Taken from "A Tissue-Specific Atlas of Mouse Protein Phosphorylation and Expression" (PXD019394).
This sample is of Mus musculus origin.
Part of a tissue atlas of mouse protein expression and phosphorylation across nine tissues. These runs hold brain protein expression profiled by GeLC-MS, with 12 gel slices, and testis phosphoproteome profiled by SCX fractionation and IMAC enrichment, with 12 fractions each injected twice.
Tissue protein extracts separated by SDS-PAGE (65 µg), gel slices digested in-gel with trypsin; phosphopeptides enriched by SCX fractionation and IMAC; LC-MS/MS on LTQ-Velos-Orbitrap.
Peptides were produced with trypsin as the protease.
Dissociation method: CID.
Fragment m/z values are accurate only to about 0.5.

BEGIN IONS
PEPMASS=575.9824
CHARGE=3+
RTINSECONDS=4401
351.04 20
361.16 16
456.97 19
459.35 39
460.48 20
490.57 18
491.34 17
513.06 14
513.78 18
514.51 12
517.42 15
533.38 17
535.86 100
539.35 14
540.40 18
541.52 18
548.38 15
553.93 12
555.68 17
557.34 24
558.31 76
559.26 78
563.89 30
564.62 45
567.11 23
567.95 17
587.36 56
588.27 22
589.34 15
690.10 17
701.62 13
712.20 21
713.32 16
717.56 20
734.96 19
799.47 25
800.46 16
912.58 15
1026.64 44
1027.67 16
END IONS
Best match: SPLVMD(cam)VLNIQGVQR (long shot); else (cam)-SPLVMDVLNIQGVQR (long shot)
Measured neutral mass: 1724.925 Da
Assigned peaks, taking the likeliest candidate: {"459.35": "y4", "587.36": "y5", "1026.64": "y9", "799.47": "b7", "912.58": "b8", "456.97": "b8(2+)", "513.78": "y9(2+) or b9(2+)", "588.27": "y5+i", "800.46": "b7+i", "1027.67": "y9+i"}